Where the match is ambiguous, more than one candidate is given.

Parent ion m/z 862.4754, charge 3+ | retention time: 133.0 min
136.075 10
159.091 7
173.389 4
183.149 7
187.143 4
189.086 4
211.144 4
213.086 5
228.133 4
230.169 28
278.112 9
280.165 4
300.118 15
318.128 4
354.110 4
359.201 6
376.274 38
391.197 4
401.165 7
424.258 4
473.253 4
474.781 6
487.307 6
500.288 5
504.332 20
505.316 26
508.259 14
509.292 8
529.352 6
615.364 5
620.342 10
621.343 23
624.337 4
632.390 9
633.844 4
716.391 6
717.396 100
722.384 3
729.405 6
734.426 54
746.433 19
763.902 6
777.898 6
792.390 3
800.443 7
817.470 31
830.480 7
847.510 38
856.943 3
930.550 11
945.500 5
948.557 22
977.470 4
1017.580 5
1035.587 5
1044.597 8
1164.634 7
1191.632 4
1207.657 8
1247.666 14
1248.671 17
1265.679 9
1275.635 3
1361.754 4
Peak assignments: 376.274 = y1 +K[TMT6plex] | 504.332 = y2 +Q | 632.390 = y3 +Q | 746.433 = y4 +N | 817.470 = y5 +A | 930.550 = y6 +I | 1044.597 = y7 +N | 1207.657 = y8 +Y | 508.259 = b2 +[TMT6plex]-YD | 621.343 = b3 +L | 734.426 = b4 +I | 847.510 = b5 +L | 948.557 = b6 +T | 1035.587 = b7 +S | 1164.634 = b8 +E | 1265.679 = b9 +T | 487.307 = y2-NH3 | 615.364 = y3-NH3 | 729.405 = y4-NH3 | 800.443 = y5-NH3 | 1017.580 = b7-H2O | 1247.666 = b9-H2O | 189.086 = TS internal | 228.133 = NI internal | 278.112 = YN internal | 300.118 = TSE-H2O internal | 318.128 = TSE internal | 391.197 = IYN internal | 136.075 = imm. Y | 230.169 = whole tag | 1248.671 = b9-H2O isotope
First choice: [TMT6plex]-YDLILTSETIYNIANQQK[TMT6plex] (confidence 0.99)
Formula: C111[13C]8H191N25[15N]2O36 | Mass error: -4.3 ppm | Explained intensity: 62% | Protein match: Histidine protein methyltransferase 1 homolog (Dmel\CG17219, Q9VQK8) | Precursor neutral mass: 2584.404 Da | Residues the ladder does not order: Y1-D2

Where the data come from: The sample was sourced from Drosophila melanogaster. Sample details: run type: fraction series; strain: w1118; material: thorax (skeletal muscle), male; mixed conditions: age 1 week and 8 weeks; fraction: 4. The peptides come from proteins digested with trypsin. Recorded with HCD fragmentation (instrument: Orbitrap Fusion).